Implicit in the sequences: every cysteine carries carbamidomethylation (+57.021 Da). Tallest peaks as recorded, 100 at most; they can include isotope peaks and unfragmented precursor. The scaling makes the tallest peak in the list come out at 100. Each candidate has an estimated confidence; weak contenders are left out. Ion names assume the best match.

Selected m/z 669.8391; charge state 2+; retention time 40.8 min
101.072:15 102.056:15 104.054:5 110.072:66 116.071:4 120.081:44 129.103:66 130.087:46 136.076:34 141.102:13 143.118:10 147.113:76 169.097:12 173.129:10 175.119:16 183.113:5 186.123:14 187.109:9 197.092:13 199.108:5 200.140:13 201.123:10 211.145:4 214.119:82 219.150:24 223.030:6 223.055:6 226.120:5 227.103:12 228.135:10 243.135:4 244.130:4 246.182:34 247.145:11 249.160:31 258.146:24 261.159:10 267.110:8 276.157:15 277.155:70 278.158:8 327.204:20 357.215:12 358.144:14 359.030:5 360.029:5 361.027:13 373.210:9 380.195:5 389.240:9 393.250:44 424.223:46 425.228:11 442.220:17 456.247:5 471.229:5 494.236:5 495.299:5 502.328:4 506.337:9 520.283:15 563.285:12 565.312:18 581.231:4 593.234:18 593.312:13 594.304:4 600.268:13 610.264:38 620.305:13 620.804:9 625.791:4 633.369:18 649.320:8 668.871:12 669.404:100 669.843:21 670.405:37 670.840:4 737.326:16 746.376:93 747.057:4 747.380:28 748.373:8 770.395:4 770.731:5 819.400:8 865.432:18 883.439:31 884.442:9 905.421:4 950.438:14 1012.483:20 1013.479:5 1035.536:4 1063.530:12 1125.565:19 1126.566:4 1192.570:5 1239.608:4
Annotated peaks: immonium E (102.056), immonium M (104.054), immonium H (110.072), y1-18 (129.103), y1-17 (130.087), y1 (147.113), a2 (186.123), b2-17 (197.092), internal PE-28 (199.108), internal NL-28 (200.140), b2 (214.119), internal PE (227.103), internal NL (228.135), internal LE (243.135), y2-18 (258.146), internal EH (267.110), y2 (276.157), b3 (327.204), internal PEM (358.144), internal LEH (380.195), y3 (389.240), y7(2+) (442.220), b4 (456.247), internal PEML (471.229), internal NLEH (494.236), y4 (520.283), y9(2+) (563.285), a5 (565.312), b5 (593.312), internal PEMLE (600.268), y10(2+) (620.305), y10(2+) 13C (620.804), y5 (649.320), parent(2+) (669.843), y6 (746.376), y6 13C (747.380), b7 (819.400), y7-18 (865.432), y7 (883.439), y7 13C (884.442), b8 (950.438), y8 (1012.483), y8 13C (1013.479), a9 (1035.536), b9 (1063.530), y9 (1125.565), y9 13C (1126.566), b10 (1192.570), y10 (1239.608)
Best candidate: VNLEHPEMLEK, confident, 99%
Mods: none; Molecular formula: C58H95N15O19S; Error: -1.0 ppm; Intensity explained: 53%; Backbone bonds with an ion: 10 of 10; Protein: Glutathione S-transferase kappa 1 (GSTK1, Q9Y2Q3); Residues: 106-116; Organism: Homo sapiens; Order taken from the database: none

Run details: Source organism: Homo sapiens. Sample details: material: liver tissue; method: LC-MS/MS, Q Exactive HF. Fragmentation was carried out by HCD.